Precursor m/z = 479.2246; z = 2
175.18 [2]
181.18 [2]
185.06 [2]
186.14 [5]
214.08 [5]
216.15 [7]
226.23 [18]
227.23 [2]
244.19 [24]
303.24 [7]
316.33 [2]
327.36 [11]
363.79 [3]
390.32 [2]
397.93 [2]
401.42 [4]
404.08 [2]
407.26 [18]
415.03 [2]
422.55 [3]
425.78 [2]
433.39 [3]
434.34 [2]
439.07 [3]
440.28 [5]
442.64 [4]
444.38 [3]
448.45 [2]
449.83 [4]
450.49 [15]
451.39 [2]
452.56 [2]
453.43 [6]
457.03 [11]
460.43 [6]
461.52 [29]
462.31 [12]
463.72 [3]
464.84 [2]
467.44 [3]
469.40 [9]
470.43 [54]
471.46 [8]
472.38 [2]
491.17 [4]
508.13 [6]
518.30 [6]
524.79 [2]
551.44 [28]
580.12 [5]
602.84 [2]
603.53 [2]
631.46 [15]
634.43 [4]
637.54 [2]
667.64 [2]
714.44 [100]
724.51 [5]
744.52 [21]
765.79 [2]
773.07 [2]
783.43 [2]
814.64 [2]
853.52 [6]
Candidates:
1. NEYTFQR - near certain
Modifications: none; Theoretical neutral mass: 956.4352 Da; Observed mass: 956.435 Da; Residues the ladder does not order: N1-E2
Fragment matches:
714.44	y5
470.43	precursor-18^2
551.44	y4
244.19	b2
226.23	b2-18
407.26	b3
450.49	y3
216.15	a2
303.24	y2
491.17	b4-17
433.39	y3-17
783.43	b6
175.18	y1
390.32	b3-17
451.39	y3 M+1

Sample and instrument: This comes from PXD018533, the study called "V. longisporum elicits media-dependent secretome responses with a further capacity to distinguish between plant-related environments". The sample was obtained from Verticillium longisporum. Recorded for this sample: strain: Vl43; material: culture supernatant (exoproteome); medium: simulated xylem medium; time: 4 days in test medium after 4 days pre-culture. The peptides result from digestion with trypsin. The spectra come from LTQ Orbitrap Velos, and fragmentation was by CID. Fragment tolerance: 0.5 m/z.